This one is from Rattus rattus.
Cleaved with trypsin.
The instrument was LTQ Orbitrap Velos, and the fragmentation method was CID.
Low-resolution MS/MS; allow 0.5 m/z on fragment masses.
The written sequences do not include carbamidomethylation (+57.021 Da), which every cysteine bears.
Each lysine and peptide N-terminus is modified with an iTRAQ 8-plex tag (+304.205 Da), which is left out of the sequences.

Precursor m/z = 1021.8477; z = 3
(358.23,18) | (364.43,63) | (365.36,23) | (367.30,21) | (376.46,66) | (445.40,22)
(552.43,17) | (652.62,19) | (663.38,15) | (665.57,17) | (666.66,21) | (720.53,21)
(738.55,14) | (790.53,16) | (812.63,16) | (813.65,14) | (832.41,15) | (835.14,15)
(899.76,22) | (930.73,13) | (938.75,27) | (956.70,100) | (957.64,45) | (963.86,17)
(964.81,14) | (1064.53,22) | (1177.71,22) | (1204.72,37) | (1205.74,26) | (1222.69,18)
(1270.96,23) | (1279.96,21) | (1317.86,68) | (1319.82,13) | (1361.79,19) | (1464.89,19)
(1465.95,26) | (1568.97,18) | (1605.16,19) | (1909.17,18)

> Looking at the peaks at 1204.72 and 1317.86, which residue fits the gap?
Subtraction gives 113.14, which matches the residue mass of leucine or isoleucine (L/I) (113.08).

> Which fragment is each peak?
956.70 is y6 | 1317.86 is b8 | 376.46 is b1 | 957.64 is y6 13C | 1204.72 is b7 | 938.75 is y6-H2O | 1205.74 is b7 13C | 1270.96 is y9 | 899.76 is y5 | 652.62 is b3 | 1464.89 is b9 | 1909.17 is b13 | 552.43 is y2 | 665.57 is y3 | 812.63 is y4 | 930.73 is y14 2+

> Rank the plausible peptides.
AFEYNM[Oxidation]QIFSELDQAGSM[Oxidation]LTK
Assignment confidence: firm

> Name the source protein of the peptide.
Heme oxygenase 2 (Hmox2, P23711, Rattus norvegicus), residues 225 to 245.